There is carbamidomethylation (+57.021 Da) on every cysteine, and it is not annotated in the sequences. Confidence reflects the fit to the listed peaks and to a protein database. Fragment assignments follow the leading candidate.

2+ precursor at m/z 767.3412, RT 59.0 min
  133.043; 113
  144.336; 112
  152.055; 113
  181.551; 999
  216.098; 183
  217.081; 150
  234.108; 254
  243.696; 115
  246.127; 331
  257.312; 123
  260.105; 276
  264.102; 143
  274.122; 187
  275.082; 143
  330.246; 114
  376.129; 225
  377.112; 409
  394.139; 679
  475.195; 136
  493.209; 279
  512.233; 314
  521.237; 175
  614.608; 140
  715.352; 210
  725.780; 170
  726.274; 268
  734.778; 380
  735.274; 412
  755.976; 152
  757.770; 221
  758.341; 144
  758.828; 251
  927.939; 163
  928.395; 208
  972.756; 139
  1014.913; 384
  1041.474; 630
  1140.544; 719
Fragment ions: y2 = 234.11 | y3 = 394.14 | y4 = 493.21 | b9 = 928.40 | b10 = 1041.47 | b10^2+ = 521.24 | b11 = 1140.54 | y2-H2O = 216.10 | y2-NH3 = 217.08 | y3-H2O = 376.13 | y3-NH3 = 377.11 | y4-H2O = 475.20 | b10-H2O^2+ = 512.23 | parent-H2O^2+ = 758.34 | parent-NH3^2+ = 758.83 | internal VC = 260.11 | internal CN = 275.08 | imm(C(cam)) = 133.04
Call: FNAHGDANTIVCNT
P(correct): 90%
Modified residues: only the fixed ones; Formula: C63H96N20O23S; Precursor error: +0.0 ppm; Intensity explained: 52%; Bond coverage: 4 of 13; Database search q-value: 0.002; From protein: Galectin-1 (Lgals1, P16045); Location: 50-63; Stretches of unproven order: F1-T9, N13-T14

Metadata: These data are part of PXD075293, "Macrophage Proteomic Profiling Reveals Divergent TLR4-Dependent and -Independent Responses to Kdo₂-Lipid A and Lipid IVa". The sample was taken from Mus musculus. Conditions of this sample: strain: immortalized bone-marrow-derived macrophages (iBMDM); material: cells; genotype: AOAH knockout; treatment: Pam3CSK4 priming then transfected Kdo2-lipid A (double stimulation); time: 6 h priming then 24 h transfection. The digest was prepared with trypsin. The measurements used LTQ Orbitrap Elite as the mass spectrometer and HCD for fragmentation.